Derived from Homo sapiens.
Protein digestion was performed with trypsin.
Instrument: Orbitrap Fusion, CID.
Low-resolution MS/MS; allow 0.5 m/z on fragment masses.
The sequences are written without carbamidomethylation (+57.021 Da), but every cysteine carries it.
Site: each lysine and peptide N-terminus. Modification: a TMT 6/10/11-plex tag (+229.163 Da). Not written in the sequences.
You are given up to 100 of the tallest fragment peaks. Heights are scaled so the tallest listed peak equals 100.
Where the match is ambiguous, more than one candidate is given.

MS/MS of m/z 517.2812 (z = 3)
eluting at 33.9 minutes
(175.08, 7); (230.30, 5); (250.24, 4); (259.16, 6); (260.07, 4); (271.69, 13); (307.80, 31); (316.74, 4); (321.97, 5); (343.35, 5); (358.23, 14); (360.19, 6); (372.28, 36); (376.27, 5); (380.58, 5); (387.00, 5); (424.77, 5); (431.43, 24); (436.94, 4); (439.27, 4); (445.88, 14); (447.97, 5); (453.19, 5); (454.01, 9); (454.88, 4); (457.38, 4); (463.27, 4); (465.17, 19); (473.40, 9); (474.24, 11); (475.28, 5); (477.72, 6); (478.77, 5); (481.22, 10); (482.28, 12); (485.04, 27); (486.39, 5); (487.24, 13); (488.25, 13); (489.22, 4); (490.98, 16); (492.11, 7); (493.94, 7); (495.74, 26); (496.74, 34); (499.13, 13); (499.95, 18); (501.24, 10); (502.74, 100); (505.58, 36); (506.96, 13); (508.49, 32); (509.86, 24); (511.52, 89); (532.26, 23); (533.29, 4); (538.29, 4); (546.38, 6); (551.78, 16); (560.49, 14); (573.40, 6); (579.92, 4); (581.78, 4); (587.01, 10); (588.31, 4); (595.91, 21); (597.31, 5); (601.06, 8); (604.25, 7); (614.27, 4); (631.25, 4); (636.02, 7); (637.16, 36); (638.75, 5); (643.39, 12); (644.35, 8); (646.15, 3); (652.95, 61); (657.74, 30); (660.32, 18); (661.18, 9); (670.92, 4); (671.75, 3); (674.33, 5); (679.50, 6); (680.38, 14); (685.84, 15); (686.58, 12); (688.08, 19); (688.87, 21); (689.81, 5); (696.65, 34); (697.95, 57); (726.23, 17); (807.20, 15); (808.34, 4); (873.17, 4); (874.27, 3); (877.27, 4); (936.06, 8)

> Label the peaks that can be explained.
175.08 = y1 | 360.19 = y3 | 431.43 = y4 | 532.26 = y5 | 660.32 = y6 | 807.20 = y7 | 614.27 = b3 | 307.80 = b3++ | 372.28 = b4++ | 445.88 = b5++ | 509.86 = b6++ | 560.49 = b7++ | 652.95 = b9++ | 482.28 = b2-NH3 | 587.01 = b8-H2O++ | 511.52 = prec-H2O+++ | 533.29 = y5 M+1 | 661.18 = y6 M+1 | 808.34 = y7 M+1

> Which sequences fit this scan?
- LRDEFQTANAR [99%]